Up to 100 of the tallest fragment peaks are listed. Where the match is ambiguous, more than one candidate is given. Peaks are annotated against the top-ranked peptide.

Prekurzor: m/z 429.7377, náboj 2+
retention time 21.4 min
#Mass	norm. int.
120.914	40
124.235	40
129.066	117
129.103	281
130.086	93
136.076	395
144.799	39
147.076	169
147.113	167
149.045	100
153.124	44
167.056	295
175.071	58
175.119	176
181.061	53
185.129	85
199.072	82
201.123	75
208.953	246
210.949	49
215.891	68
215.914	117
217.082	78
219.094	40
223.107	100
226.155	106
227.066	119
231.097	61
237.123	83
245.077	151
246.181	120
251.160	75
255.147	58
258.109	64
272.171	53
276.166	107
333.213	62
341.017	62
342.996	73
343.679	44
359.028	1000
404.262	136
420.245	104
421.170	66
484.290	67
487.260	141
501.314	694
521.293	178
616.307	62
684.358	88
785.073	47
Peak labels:
y1 +R 175.119
y2 +T 276.166
y3 +K 404.262
y4 +P 501.314
y4++ 251.160
b2 +ED 245.077
b6 684.358
y4-NH3 484.290
b2-H2O 227.066
a2 217.082
Likeliest peptide: EDLPKTR
Certainty: high
Other candidates: nothing close
PTMs: none; Calculated monoisotopic mass: 857.4607 Da; Mass error: +0.2 ppm; Cleavage: one end was not made by the enzyme

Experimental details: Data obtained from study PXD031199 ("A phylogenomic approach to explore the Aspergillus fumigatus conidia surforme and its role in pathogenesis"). Conditions of this sample: material: conidial surface peptides (trypsin shaving); medium: potato dextrose agar. Proteins were subjected to digestion with trypsin. Spectrometer: Q Exactive HF.